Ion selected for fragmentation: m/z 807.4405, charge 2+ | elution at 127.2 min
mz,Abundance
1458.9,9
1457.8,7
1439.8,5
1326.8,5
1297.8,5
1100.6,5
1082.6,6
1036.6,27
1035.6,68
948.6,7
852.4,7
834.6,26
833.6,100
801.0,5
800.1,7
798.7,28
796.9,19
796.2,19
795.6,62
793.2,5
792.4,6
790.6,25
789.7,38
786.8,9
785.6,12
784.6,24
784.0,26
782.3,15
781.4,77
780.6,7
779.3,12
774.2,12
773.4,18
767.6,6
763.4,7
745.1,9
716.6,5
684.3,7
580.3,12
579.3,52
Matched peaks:
833.6	y7
781.4	b5
1035.6	y9
579.3	b3
798.7	precursor-H2O++
1036.6	y9 13C
834.6	y7 13C
782.3	b5 13C
580.3	b3 13C
852.4	b6
763.4	b5-H2O
948.6	y8
1082.6	b8-H2O
1326.8	b10
1439.8	b11
1100.6	b8
1297.8	y11
Putative peptide: [+229.1629]-SFDSN[+0.9840]AFTLLLR (0.99)
PTMs: a TMT 6/10/11-plex tag on the N-terminus and deamidation on N5; Molecular formula: C71[13C]4H117N16[15N]O22; Mass error: +0.1 ppm; Intensity explained: 56%; Protein's organism: Homo sapiens; Residues the ladder does not order: F2-D3, F7-T8

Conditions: In terms of species, the sample is from Homo sapiens. Conditions of this sample: material: GFP-trap pulldown from cultured cells; treatment: GFP-trap pull-down; method: TMT 10plex, high-pH fractionated, SPS-MS3, Proteome Discoverer result file. Digestion was done with trypsin. Spectra were acquired by CID fragmentation. The fragment scans are low resolution (about ±0.5 m/z).